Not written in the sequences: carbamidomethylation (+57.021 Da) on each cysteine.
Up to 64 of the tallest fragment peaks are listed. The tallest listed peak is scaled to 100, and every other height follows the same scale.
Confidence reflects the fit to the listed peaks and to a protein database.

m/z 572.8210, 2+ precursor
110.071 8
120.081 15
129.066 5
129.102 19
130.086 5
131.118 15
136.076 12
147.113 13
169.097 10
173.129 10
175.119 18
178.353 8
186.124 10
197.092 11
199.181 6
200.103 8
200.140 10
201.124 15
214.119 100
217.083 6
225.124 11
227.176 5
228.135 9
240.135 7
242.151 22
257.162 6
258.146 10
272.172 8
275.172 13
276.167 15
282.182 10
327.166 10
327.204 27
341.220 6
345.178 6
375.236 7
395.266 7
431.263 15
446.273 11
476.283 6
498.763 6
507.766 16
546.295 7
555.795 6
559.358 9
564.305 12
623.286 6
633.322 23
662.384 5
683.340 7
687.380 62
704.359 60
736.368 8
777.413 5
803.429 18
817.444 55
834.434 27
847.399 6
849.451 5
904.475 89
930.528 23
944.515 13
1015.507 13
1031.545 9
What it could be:
- LSGSIPSQLSR (prob. 0.98)
Modifications: none; Molecular formula: C48H85N15O17; Monoisotopic mass: 1143.6248 Da; Precursor error: +2.3 ppm; Explained intensity: 19%; Bonds covered: 7 of 10; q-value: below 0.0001; Precursor neutral mass: 1143.627 Da; Residues the ladder does not order: P6-Q8, L9-S10
Interpreted peaks:
687.380 y6
175.119 y1
507.766 y10-NH3++
201.124 b2
944.515 y9
564.305 precursor-NH3++
173.129 a2
258.146 b3
327.166 b4-H2O
1031.545 y10
375.236 y3
240.135 b3-H2O
345.178 b4
Probable co-eluting peptide: VNILASDGVQK, 2+, precursor 572.32. Ions: y1 147.113, b2 214.119, y2 275.172, b3 327.204, y4 431.263, y6 633.322, y7 704.359, y8 817.444, y9 930.528

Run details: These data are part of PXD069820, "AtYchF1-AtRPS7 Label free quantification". The sample under study is from Arabidopsis thaliana. The sample: material: whole seedlings; time: 11 days old. The peptides result from digestion with trypsin. How were the spectra acquired? On Orbitrap Fusion Lumos, using HCD.